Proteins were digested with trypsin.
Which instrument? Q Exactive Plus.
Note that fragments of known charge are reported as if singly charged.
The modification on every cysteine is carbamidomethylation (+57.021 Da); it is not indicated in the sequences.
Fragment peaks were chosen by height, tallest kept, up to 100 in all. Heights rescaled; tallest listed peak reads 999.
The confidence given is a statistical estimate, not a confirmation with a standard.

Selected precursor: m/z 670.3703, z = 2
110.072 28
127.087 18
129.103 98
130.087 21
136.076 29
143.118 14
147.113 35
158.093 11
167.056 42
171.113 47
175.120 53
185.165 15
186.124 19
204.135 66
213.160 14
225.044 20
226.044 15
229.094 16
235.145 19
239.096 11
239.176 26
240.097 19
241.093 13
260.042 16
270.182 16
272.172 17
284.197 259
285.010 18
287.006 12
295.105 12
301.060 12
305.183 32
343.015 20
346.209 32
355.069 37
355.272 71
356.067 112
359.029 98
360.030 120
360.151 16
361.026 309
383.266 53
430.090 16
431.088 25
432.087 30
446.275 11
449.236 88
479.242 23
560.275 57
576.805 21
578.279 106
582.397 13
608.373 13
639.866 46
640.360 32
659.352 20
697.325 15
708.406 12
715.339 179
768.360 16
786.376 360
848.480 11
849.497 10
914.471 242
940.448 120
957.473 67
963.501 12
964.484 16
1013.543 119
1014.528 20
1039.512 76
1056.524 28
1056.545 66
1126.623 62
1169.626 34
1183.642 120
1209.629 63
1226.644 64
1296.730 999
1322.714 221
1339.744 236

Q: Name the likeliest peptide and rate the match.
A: LGLVK[Carbamyl]AHEGSTGK
Chance of being right: 90%

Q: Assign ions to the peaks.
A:
- y1 +K, 147.113
- y2 +G, 204.135
- y3 +T, 305.183
- y5 +GS, 449.236
- y6 +E, 578.279
- y7 +H, 715.339
- y8 +A, 786.376
- y9 +K[Carbamyl], 957.473
- y9++, 479.242
- y10 +V, 1056.545
- y11 +L, 1169.626
- y12 +G, 1226.644
- b2 +LG, 171.113
- b3 +L, 284.197
- b4 +V, 383.266
- y1-H2O, 129.103
- y1-NH3, 130.087
- y2-H2O, 186.124
- y7-H2O, 697.325
- y8-H2O, 768.360
- y9-NH3, 940.448
- y10-NH3, 1039.512
- y11-NH3++, 576.805
- y12-NH3, 1209.629
- b6-NH3, 608.373
- a2, 143.118
- a4, 355.272
- precursor, 1339.744
- int(GLV), 270.182
- Imm-H, 110.072

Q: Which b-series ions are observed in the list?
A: b2, b3 and b4.

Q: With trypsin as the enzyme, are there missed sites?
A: It has none.

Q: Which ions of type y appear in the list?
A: y1, y2, y3, y5, y6, y7, y8, y9, y10, y11 and y12.